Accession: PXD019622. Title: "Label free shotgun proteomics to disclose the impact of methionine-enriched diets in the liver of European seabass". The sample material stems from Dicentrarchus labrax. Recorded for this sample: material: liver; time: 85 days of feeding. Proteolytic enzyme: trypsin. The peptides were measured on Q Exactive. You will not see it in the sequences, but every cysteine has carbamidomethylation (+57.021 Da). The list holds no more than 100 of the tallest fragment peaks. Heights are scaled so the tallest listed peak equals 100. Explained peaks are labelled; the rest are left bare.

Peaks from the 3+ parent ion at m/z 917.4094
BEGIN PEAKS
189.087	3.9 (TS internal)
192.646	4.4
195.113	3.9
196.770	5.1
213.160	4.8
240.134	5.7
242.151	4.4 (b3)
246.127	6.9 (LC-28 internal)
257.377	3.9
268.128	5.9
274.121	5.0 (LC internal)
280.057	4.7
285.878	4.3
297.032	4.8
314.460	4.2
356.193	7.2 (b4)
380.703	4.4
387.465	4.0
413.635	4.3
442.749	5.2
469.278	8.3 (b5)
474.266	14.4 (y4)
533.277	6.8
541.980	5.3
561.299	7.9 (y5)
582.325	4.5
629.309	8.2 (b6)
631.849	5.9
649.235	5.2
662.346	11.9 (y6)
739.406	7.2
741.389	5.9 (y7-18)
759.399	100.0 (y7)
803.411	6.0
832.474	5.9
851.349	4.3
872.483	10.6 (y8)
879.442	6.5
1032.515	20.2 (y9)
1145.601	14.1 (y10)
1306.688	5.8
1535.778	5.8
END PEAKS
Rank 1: AGINLCSNNNGDCSQLCLPTSPTTR (probable, 90%)
Precursor mass error: -5.6 ppm
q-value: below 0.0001
Observed mass: 2749.206 Da
Order not shown by the fragments: A1-I3, S7-Q15, P22-R25